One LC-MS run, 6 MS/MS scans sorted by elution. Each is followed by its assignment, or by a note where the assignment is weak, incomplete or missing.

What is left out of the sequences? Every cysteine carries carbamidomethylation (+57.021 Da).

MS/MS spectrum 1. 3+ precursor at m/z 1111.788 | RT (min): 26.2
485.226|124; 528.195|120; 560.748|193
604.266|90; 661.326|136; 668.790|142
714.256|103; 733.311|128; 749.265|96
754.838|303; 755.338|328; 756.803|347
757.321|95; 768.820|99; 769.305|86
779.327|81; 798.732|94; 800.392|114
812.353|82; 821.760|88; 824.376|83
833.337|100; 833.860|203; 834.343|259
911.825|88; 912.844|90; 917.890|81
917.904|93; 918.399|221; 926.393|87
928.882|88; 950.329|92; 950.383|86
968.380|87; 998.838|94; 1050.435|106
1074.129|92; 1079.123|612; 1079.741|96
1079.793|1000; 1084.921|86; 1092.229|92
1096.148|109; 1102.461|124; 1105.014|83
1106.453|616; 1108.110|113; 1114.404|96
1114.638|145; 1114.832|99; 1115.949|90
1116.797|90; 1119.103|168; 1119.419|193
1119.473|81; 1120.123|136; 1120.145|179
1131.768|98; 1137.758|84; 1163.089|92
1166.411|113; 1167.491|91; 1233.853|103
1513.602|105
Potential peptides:
1. RCPAPGDTQHSEEAEPEPSQEAESGS[Phospho]WER (65%)
2. RCPAPGDTQHSEEAEPEPSQEAES[Phospho]GSWER (20%)
3. RCPAPGDTQHSEEAEPEPS[Phospho]QEAESGSWER (5%)
Source protein: Mucin-5AC (MUC5AC, P98088) | Protein's organism: Homo sapiens
Fragment ions (top candidate):
485.226|124 = b4; 528.195|120 = unknown; 560.748|193 = b10++
604.266|90 = b11++; 661.326|136 = unknown; 668.790|142 = b12++
714.256|103 = y5; 733.311|128 = b13++; 749.265|96 = unknown
754.838|303 = unknown; 755.338|328 = unknown; 756.803|347 = unknown
757.321|95 = unknown; 768.820|99 = b14++; 769.305|86 = unknown
779.327|81 = unknown; 798.732|94 = unknown; 800.392|114 = unknown
812.353|82 = unknown; 821.760|88 = unknown; 824.376|83 = unknown
833.337|100 = b15++; 833.860|203 = unknown; 834.343|259 = unknown
911.825|88 = unknown; 912.844|90 = unknown; 917.890|81 = unknown
917.904|93 = unknown; 918.399|221 = unknown; 926.393|87 = unknown
928.882|88 = unknown; 950.329|92 = unknown; 950.383|86 = y17-H3PO4++
968.380|87 = unknown; 998.838|94 = unknown; 1050.435|106 = unknown
1074.129|92 = unknown; 1079.123|612 = precursor-H3PO4+++; 1079.741|96 = unknown
1079.793|1000 = unknown; 1084.921|86 = unknown; 1092.229|92 = unknown
1096.148|109 = unknown; 1102.461|124 = b20++; 1105.014|83 = unknown
1106.453|616 = unknown; 1108.110|113 = unknown; 1114.404|96 = unknown
1114.638|145 = unknown; 1114.832|99 = unknown; 1115.949|90 = unknown
1116.797|90 = unknown; 1119.103|168 = unknown; 1119.419|193 = unknown
1119.473|81 = unknown; 1120.123|136 = unknown; 1120.145|179 = unknown
1131.768|98 = unknown; 1137.758|84 = unknown; 1163.089|92 = unknown
1166.411|113 = unknown; 1167.491|91 = unknown; 1233.853|103 = unknown
1513.602|105 = unknown

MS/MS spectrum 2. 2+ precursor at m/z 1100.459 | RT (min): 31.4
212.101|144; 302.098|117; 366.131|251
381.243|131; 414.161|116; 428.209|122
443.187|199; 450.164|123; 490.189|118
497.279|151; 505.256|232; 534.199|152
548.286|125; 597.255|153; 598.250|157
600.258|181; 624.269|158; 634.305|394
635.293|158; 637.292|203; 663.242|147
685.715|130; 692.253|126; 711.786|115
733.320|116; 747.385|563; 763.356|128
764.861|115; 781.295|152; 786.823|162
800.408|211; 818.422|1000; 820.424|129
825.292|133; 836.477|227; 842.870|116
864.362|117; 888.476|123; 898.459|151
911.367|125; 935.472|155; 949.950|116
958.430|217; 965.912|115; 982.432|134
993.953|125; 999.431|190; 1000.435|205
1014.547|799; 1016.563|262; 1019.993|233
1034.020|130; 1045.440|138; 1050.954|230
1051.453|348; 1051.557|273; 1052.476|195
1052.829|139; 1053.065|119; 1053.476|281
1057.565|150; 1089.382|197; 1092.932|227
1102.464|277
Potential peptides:
1. GEQQGS[Phospho]M[Oxidation]ENEPVALEETQK (90%)
Cleavages seen: 6 of 18 | Source protein: Fatty acid 2-hydroxylase (FA2H, Q7L5A8) | Protein's organism: Homo sapiens
Fragment ions:
212.101|144 = unknown; 302.098|117 = unknown; 366.131|251 = unknown
381.243|131 = unknown; 414.161|116 = unknown; 428.209|122 = unknown
443.187|199 = b4; 450.164|123 = unknown; 490.189|118 = unknown
497.279|151 = unknown; 505.256|232 = y4; 534.199|152 = unknown
548.286|125 = unknown; 597.255|153 = unknown; 598.250|157 = unknown
600.258|181 = unknown; 624.269|158 = unknown; 634.305|394 = y5
635.293|158 = unknown; 637.292|203 = unknown; 663.242|147 = unknown
685.715|130 = unknown; 692.253|126 = unknown; 711.786|115 = unknown
733.320|116 = unknown; 747.385|563 = y6; 763.356|128 = unknown
764.861|115 = unknown; 781.295|152 = unknown; 786.823|162 = unknown
800.408|211 = y7-H2O; 818.422|1000 = y7; 820.424|129 = unknown
825.292|133 = unknown; 836.477|227 = unknown; 842.870|116 = unknown
864.362|117 = unknown; 888.476|123 = unknown; 898.459|151 = unknown
911.367|125 = unknown; 935.472|155 = unknown; 949.950|116 = unknown
958.430|217 = y17-H3PO4++; 965.912|115 = unknown; 982.432|134 = unknown
993.953|125 = unknown; 999.431|190 = unknown; 1000.435|205 = unknown
1014.547|799 = y9; 1016.563|262 = unknown; 1019.993|233 = unknown
1034.020|130 = unknown; 1045.440|138 = unknown; 1050.954|230 = unknown
1051.453|348 = precursor-H3PO4++; 1051.557|273 = unknown; 1052.476|195 = unknown
1052.829|139 = unknown; 1053.065|119 = unknown; 1053.476|281 = unknown
1057.565|150 = unknown; 1089.382|197 = unknown; 1092.932|227 = unknown
1102.464|277 = unknown

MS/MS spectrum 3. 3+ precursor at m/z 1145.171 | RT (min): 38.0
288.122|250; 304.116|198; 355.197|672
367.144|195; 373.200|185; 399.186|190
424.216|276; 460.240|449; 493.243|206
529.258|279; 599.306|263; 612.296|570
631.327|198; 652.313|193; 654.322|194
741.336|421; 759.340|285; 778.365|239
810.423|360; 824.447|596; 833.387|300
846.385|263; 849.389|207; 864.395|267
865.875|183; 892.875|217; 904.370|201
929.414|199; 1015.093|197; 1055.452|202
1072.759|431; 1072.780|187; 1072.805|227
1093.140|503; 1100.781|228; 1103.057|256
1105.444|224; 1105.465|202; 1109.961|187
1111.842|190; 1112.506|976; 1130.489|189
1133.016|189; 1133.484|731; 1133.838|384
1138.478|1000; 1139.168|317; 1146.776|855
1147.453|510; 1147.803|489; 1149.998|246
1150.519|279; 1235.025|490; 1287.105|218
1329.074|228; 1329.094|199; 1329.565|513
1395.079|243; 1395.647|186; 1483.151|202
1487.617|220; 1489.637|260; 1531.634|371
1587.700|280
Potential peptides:
1. SATLSSTESTASEMQEEMKGS[Phospho]VEEPKPEEPK (80%)
2. SATLSSTESTAS[Phospho]EMQEEMKGSVEEPKPEEPK (10%)
Source protein: A-kinase anchor protein 12 (AKAP12, Q02952) | Protein's organism: Homo sapiens
Fragment ions (top candidate):
288.122|250 = unknown; 304.116|198 = unknown; 355.197|672 = b4-H2O
367.144|195 = unknown; 373.200|185 = unknown; 399.186|190 = unknown
424.216|276 = unknown; 460.240|449 = b5; 493.243|206 = unknown
529.258|279 = b6-H2O; 599.306|263 = y5; 612.296|570 = unknown
631.327|198 = unknown; 652.313|193 = unknown; 654.322|194 = y12-H3PO4++
741.336|421 = unknown; 759.340|285 = b8-H2O; 778.365|239 = unknown
810.423|360 = unknown; 824.447|596 = y7; 833.387|300 = unknown
846.385|263 = b9-H2O; 849.389|207 = unknown; 864.395|267 = b9
865.875|183 = unknown; 892.875|217 = unknown; 904.370|201 = unknown
929.414|199 = unknown; 1015.093|197 = unknown; 1055.452|202 = unknown
1072.759|431 = unknown; 1072.780|187 = unknown; 1072.805|227 = unknown
1093.140|503 = unknown; 1100.781|228 = unknown; 1103.057|256 = unknown
1105.444|224 = unknown; 1105.465|202 = unknown; 1109.961|187 = unknown
1111.842|190 = unknown; 1112.506|976 = precursor-H3PO4+++; 1130.489|189 = unknown
1133.016|189 = unknown; 1133.484|731 = unknown; 1133.838|384 = unknown
1138.478|1000 = unknown; 1139.168|317 = precursor-H2O+++; 1146.776|855 = unknown
1147.453|510 = unknown; 1147.803|489 = unknown; 1149.998|246 = unknown
1150.519|279 = y20-H3PO4++; 1235.025|490 = y21++; 1287.105|218 = unknown
1329.074|228 = y23++; 1329.094|199 = unknown; 1329.565|513 = y23++ isotope
1395.079|243 = unknown; 1395.647|186 = unknown; 1483.151|202 = unknown
1487.617|220 = y26++; 1489.637|260 = unknown; 1531.634|371 = unknown
1587.700|280 = y28++

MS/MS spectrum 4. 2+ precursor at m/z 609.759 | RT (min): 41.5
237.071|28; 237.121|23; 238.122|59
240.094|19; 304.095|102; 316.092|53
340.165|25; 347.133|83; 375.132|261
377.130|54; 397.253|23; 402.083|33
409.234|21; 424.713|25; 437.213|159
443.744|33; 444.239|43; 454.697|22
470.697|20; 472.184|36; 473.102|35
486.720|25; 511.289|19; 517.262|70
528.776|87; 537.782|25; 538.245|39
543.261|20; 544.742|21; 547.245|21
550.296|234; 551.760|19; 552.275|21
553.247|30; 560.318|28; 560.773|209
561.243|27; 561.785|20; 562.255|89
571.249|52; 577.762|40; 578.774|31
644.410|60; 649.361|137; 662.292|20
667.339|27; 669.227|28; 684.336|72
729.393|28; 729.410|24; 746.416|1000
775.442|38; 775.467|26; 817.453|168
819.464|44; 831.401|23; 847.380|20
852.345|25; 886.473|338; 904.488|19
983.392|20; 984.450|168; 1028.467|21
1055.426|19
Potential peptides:
1. SM[Oxidation]S[Phospho]APVIFDR (98%)
Cleavages seen: 6 of 9 | Source protein: Sorting nexin-2 (SNX2, O60749) | Protein's organism: Homo sapiens
Fragment ions:
237.071|28 = unknown; 237.121|23 = unknown; 238.122|59 = unknown
240.094|19 = unknown; 304.095|102 = b3-H3PO4; 316.092|53 = unknown
340.165|25 = unknown; 347.133|83 = unknown; 375.132|261 = b4-H3PO4
377.130|54 = unknown; 397.253|23 = unknown; 402.083|33 = unknown
409.234|21 = y7++; 424.713|25 = unknown; 437.213|159 = y3
443.744|33 = y8-H3PO4++; 444.239|43 = unknown; 454.697|22 = unknown
470.697|20 = unknown; 472.184|36 = b5-H3PO4; 473.102|35 = b4
486.720|25 = unknown; 511.289|19 = unknown; 517.262|70 = y9-H3PO4++
528.776|87 = unknown; 537.782|25 = unknown; 538.245|39 = unknown
543.261|20 = unknown; 544.742|21 = unknown; 547.245|21 = unknown
550.296|234 = y4; 551.760|19 = unknown; 552.275|21 = unknown
553.247|30 = unknown; 560.318|28 = unknown; 560.773|209 = precursor-H3PO4++
561.243|27 = unknown; 561.785|20 = unknown; 562.255|89 = unknown
571.249|52 = b6-H3PO4; 577.762|40 = precursor-CH4SO++; 578.774|31 = unknown
644.410|60 = unknown; 649.361|137 = y5; 662.292|20 = unknown
667.339|27 = unknown; 669.227|28 = b6; 684.336|72 = b7-H3PO4
729.393|28 = y6-NH3; 729.410|24 = unknown; 746.416|1000 = y6
775.442|38 = unknown; 775.467|26 = unknown; 817.453|168 = y7
819.464|44 = unknown; 831.401|23 = b8-H3PO4; 847.380|20 = unknown
852.345|25 = unknown; 886.473|338 = y8-H3PO4; 904.488|19 = unknown
983.392|20 = unknown; 984.450|168 = y8; 1028.467|21 = unknown
1055.426|19 = unknown

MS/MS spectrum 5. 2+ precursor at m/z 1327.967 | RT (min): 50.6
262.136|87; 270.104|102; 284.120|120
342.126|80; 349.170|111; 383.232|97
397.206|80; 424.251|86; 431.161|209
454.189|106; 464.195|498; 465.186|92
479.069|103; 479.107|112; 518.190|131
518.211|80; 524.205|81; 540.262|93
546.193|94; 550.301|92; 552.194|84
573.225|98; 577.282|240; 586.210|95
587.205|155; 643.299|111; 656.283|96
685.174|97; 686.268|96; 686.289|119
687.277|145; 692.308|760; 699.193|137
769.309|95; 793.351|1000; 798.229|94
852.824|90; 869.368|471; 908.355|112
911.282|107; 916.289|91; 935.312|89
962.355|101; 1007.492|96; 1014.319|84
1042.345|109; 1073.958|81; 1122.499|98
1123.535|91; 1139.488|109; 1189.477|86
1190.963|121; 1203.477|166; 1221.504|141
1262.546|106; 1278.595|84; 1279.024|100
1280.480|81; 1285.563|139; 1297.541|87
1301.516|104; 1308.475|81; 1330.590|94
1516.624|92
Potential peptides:
1. VDS[Phospho]M[Oxidation]SS[Phospho]VEEDDYDTLTDIDSDK (65%)
2. VDSM[Oxidation]S[Phospho]S[Phospho]VEEDDYDTLTDIDSDK (25%)
3. VDS[Phospho]M[Oxidation]S[Phospho]SVEEDDYDTLTDIDSDK (5%)
Source protein: SID1 transmembrane family member 2 (SIDT2, Q8NBJ9) | Protein's organism: Homo sapiens
Fragment ions (top candidate):
262.136|87 = y2; 270.104|102 = unknown; 284.120|120 = b3-H3PO4
342.126|80 = unknown; 349.170|111 = y3; 383.232|97 = unknown
397.206|80 = unknown; 424.251|86 = unknown; 431.161|209 = b4-H3PO4
454.189|106 = unknown; 464.195|498 = y4; 465.186|92 = unknown
479.069|103 = unknown; 479.107|112 = unknown; 518.190|131 = b5-H3PO4
518.211|80 = unknown; 524.205|81 = unknown; 540.262|93 = unknown
546.193|94 = unknown; 550.301|92 = unknown; 552.194|84 = unknown
573.225|98 = unknown; 577.282|240 = y5; 586.210|95 = unknown
587.205|155 = unknown; 643.299|111 = y11++; 656.283|96 = unknown
685.174|97 = b6-H3PO4; 686.268|96 = unknown; 686.289|119 = unknown
687.277|145 = unknown; 692.308|760 = y6; 699.193|137 = unknown
769.309|95 = unknown; 793.351|1000 = y7; 798.229|94 = unknown
852.824|90 = unknown; 869.368|471 = unknown; 908.355|112 = unknown
911.282|107 = unknown; 916.289|91 = unknown; 935.312|89 = unknown
962.355|101 = unknown; 1007.492|96 = y9; 1014.319|84 = unknown
1042.345|109 = b9-H3PO4; 1073.958|81 = unknown; 1122.499|98 = y10
1123.535|91 = unknown; 1139.488|109 = unknown; 1189.477|86 = unknown
1190.963|121 = unknown; 1203.477|166 = unknown; 1221.504|141 = unknown
1262.546|106 = unknown; 1278.595|84 = unknown; 1279.024|100 = unknown
1280.480|81 = unknown; 1285.563|139 = y11; 1297.541|87 = unknown
1301.516|104 = unknown; 1308.475|81 = unknown; 1330.590|94 = unknown
1516.624|92 = unknown

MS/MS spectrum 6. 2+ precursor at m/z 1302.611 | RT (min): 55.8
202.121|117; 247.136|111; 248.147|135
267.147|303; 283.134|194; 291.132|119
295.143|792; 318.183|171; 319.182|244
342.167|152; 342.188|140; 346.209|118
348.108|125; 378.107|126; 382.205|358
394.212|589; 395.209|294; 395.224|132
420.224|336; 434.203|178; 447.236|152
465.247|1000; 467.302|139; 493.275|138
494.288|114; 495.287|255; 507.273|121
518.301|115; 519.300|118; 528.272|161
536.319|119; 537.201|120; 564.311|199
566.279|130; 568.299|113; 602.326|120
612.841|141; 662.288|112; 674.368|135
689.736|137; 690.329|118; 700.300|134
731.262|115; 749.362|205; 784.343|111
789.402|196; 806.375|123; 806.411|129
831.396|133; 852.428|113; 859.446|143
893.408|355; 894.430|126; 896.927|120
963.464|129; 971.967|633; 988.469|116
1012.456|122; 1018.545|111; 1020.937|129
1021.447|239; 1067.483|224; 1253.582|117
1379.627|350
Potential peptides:
1. FFVAVPGQVIS[Phospho]PQSSSSGTDLTGDK (90%)
Cleavages seen: 9 of 24 | Source protein: C-Jun-amino-terminal kinase-interacting protein 4 (SPAG9, O60271) | Protein's organism: Homo sapiens
Fragment ions:
202.121|117 = unknown; 247.136|111 = unknown; 248.147|135 = unknown
267.147|303 = a2; 283.134|194 = unknown; 291.132|119 = unknown
295.143|792 = b2; 318.183|171 = int. FVA; 319.182|244 = unknown
342.167|152 = unknown; 342.188|140 = unknown; 346.209|118 = unknown
348.108|125 = unknown; 378.107|126 = unknown; 382.205|358 = int. VPGQ
394.212|589 = b3; 395.209|294 = unknown; 395.224|132 = unknown
420.224|336 = unknown; 434.203|178 = unknown; 447.236|152 = b4-H2O
465.247|1000 = b4; 467.302|139 = unknown; 493.275|138 = unknown
494.288|114 = unknown; 495.287|255 = int. PGQVI; 507.273|121 = unknown
518.301|115 = unknown; 519.300|118 = unknown; 528.272|161 = unknown
536.319|119 = a5; 537.201|120 = unknown; 564.311|199 = b5
566.279|130 = unknown; 568.299|113 = unknown; 602.326|120 = unknown
612.841|141 = unknown; 662.288|112 = int. PGQVIS[Phospho]; 674.368|135 = unknown
689.736|137 = unknown; 690.329|118 = y14++; 700.300|134 = unknown
731.262|115 = unknown; 749.362|205 = y7; 784.343|111 = unknown
789.402|196 = unknown; 806.375|123 = y8; 806.411|129 = unknown
831.396|133 = unknown; 852.428|113 = unknown; 859.446|143 = unknown
893.408|355 = y9; 894.430|126 = unknown; 896.927|120 = unknown
963.464|129 = unknown; 971.967|633 = y20-H3PO4++; 988.469|116 = unknown
1012.456|122 = y20-NH3++; 1018.545|111 = unknown; 1020.937|129 = unknown
1021.447|239 = unknown; 1067.483|224 = y11; 1253.582|117 = unknown
1379.627|350 = y14

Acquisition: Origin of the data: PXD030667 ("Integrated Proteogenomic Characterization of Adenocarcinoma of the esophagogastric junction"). Sample species: Homo sapiens. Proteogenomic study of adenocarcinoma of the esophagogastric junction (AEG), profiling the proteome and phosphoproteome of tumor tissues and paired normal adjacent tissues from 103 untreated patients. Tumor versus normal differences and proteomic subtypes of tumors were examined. Proteins were subjected to digestion with trypsin. For these measurements the instrument was autoflex.